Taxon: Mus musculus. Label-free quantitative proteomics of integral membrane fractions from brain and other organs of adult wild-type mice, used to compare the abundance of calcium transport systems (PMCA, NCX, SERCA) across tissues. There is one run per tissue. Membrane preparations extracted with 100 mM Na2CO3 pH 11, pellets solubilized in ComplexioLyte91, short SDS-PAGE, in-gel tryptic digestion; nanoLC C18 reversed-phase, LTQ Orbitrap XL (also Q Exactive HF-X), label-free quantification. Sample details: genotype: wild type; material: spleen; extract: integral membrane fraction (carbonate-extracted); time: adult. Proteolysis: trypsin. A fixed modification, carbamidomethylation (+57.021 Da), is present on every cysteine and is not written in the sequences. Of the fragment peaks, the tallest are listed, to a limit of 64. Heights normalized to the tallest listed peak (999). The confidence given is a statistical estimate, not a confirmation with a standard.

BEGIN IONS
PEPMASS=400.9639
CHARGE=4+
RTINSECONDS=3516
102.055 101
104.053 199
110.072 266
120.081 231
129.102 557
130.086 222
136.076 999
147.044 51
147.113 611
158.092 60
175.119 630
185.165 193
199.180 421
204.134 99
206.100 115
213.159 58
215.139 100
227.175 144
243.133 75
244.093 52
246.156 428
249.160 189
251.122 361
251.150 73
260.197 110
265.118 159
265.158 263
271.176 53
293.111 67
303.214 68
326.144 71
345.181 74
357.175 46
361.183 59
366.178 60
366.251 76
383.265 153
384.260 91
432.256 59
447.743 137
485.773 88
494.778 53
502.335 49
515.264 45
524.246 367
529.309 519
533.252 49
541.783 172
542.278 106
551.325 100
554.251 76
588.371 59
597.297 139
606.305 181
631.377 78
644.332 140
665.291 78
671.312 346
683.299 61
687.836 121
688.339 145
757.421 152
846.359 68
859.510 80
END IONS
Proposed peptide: ILYESTHLDPERK (prob. 0.99)
PTMs: none
Elemental formula: C71H113N19O23
Monoisotopic mass: 1599.8257 Da
Precursor mass error: +0.5 ppm
Protein: Cytochrome c oxidase assembly protein COX20, mitochondrial (Cox20, Q9D7J4)
Residues: 98-110
Neutral mass: 1599.826 Da
Order not fixed by the main ion series: Y3-E4, S5-T6
Identified fragments: [(102.055, "imm. E"), (110.072, "imm. H"), (129.102, "y1-H2O"), (130.086, "y1-NH3"), (136.076, "imm. Y"), (147.113, "y1"), (199.180, "a2"), (227.175, "b2"), (251.150, "internal HL"), (265.118, "internal YE-CO"), (265.158, "y4++"), (293.111, "internal YE"), (303.214, "y2"), (326.144, "internal STH"), (366.178, "internal HLD"), (432.256, "y3"), (447.743, "y7++"), (529.309, "y4"), (541.783, "y9++"), (597.297, "y10-H2O++"), (644.332, "y5"), (687.836, "y11++"), (688.339, "y11++ M+1"), (757.421, "y6")]